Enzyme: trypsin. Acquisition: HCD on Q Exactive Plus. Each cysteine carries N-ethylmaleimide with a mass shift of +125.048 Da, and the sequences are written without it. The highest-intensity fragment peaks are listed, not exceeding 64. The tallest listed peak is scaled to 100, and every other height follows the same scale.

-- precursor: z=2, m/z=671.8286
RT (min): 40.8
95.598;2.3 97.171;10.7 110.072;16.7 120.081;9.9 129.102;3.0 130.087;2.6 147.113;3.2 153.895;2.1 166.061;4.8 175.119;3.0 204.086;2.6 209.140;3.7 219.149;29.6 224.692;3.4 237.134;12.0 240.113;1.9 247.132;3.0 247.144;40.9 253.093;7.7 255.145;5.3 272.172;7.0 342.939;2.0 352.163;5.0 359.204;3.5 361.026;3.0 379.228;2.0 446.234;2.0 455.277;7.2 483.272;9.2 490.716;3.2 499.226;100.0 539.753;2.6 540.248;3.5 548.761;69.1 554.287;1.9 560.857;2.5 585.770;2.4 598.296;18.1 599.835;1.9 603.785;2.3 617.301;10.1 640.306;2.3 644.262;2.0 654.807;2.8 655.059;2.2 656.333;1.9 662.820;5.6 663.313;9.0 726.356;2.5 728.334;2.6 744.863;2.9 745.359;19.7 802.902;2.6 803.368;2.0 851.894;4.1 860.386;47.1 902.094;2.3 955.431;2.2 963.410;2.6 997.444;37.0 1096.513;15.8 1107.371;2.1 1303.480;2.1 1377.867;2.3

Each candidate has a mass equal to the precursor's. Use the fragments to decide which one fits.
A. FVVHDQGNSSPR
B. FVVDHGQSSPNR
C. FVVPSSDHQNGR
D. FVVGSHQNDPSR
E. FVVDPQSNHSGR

It's A: FVVHDQGNSSPR.

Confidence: confident, 99%
Assigned peaks:
Imm-H: 110.072
Imm-F: 120.081
y1: 175.119
internal VH-CO: 209.140
a2: 219.149
internal VH: 237.134
b2: 247.144
internal HD: 253.093
y2-NH3: 255.145
y2: 272.172
internal VHD: 352.163
y3: 359.204
y4: 446.234
a4: 455.277
b4: 483.272
y9-NH3^2: 490.716
y9^2: 499.226
y10-H2O^2: 539.753
y10-NH3^2: 540.248
y10^2: 548.761
b5: 598.296
y6: 617.301
precursor-H2O^2: 662.820
precursor-NH3^2: 663.313
b6: 726.356
y7-NH3: 728.334
y7: 745.359
y8: 860.386
y9: 997.444
y10: 1096.513